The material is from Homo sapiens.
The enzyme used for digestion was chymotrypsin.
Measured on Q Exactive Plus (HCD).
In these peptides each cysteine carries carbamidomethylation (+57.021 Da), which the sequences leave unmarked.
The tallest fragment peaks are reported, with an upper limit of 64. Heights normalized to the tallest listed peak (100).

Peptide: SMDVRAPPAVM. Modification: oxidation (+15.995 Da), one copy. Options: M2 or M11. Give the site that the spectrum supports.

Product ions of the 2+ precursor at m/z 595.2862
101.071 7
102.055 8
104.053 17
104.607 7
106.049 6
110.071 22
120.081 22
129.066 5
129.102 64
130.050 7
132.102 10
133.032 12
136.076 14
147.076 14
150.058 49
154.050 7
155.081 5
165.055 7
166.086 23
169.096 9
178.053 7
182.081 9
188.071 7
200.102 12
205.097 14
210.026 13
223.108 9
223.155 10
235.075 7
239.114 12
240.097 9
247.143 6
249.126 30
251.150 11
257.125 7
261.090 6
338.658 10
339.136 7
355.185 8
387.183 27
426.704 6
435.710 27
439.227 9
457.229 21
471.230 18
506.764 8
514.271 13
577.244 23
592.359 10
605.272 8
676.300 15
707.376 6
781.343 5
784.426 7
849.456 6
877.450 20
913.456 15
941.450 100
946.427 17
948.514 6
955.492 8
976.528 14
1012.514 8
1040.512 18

There is a fit between y1 at 150.058, y2 at 249.126 and b9 at 941.450 and M2, and none between y1 at 150.058, y2 at 249.126 and b9 at 941.450 and M11. The modification is located at M2, i.e. SM[+15.9949]DVRAPPAVM.

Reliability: 0.99
Peaks accounted for: 104.053 is imm M | 150.058 is y1 | 235.075 is b2 | 249.126 is y2 | 338.658 is b6++ | 387.183 is b7++ | 426.704 is b8-H2O++ | 435.710 is b8++ | 471.230 is b9++ | 514.271 is y5 | 605.272 is b5 | 676.300 is b6 | 877.450 is b9-CH4SO | 913.456 is a9 | 941.450 is b9 | 955.492 is y9 | 1040.512 is b10